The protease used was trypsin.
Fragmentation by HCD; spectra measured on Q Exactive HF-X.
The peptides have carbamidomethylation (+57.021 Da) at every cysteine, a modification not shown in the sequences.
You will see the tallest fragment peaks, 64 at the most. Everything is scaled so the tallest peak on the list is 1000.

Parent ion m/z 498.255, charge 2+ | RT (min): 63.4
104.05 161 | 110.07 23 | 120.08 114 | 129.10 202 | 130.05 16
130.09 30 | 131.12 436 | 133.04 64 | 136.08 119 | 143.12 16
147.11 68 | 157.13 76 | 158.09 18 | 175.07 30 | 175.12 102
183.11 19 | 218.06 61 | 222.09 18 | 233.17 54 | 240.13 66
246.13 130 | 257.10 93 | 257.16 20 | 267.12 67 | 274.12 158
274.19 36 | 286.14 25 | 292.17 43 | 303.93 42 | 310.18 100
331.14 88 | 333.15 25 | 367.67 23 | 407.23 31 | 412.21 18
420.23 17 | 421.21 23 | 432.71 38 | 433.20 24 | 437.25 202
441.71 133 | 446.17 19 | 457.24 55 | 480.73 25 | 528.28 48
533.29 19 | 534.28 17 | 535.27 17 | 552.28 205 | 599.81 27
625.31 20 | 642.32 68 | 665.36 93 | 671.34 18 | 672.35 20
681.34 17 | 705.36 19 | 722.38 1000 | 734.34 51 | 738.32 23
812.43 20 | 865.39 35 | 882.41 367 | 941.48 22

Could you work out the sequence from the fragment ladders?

The neutral mass calculated from the precursor m/z 498.255 and charge 2+ is 994.495 Da.

Take water plus a proton (19.018) as the start and read the y series from the C-terminus:
y1 175.12: +156.10 = R
y2 274.19: +99.07 = V
y3 437.25: +163.06 = Y
y4 552.28: +115.03 = D
y5 665.36: +113.08 = L/I
y6 722.38: +57.02 = G
y7 882.41: +160.03 = C(+57.02)
Difference between MH+ and the last y ion: 113.09 = L/I

Start at 1.007 (a proton) and follow the b series from the N-terminus:
b2 274.12: +273.11 = a gap (could be C(+57.02) + L/I, or S + W, in either order)
b3 331.14: +57.02 = G

Sequence matched: LCGLDYVR (theoretical mass 994.491 Da). Caveat: nothing in these steps tells L from I.

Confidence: confident
Fragment ions: 722.38 = y(6)+; 882.41 = y(7)+; 552.28 = y(4)+; 437.25 = y(3)+; 274.12 = b(2)+; 441.71 = y(7)++; 246.13 = a(2)+; 136.08 = imm Y; 175.12 = y(1)+; 665.36 = y(5)+; 331.14 = b(3)+; 133.04 = imm C(cam); 218.06 = int. CG; 432.71 = y(7)-H2O++; 274.19 = y(2)+; 865.39 = y(7)-NH3+; 286.14 = int. GLD; 433.20 = y(7)-NH3++; 257.16 = y(2)-NH3+; 705.36 = y(6)-NH3+; 446.17 = int. CGLD; 158.09 = y(1)-NH3+; 420.23 = y(3)-NH3+
Probably co-isolated: MYKEEGLNAFYK, charge 3, m/z 498.24; its peaks: 147.11 = y(1)+; 310.18 = y(2)+; 457.24 = y(3)+; 528.28 = y(4)+; 642.32 = y(5)+; 738.32 = b(6)+; 812.43 = y(7)+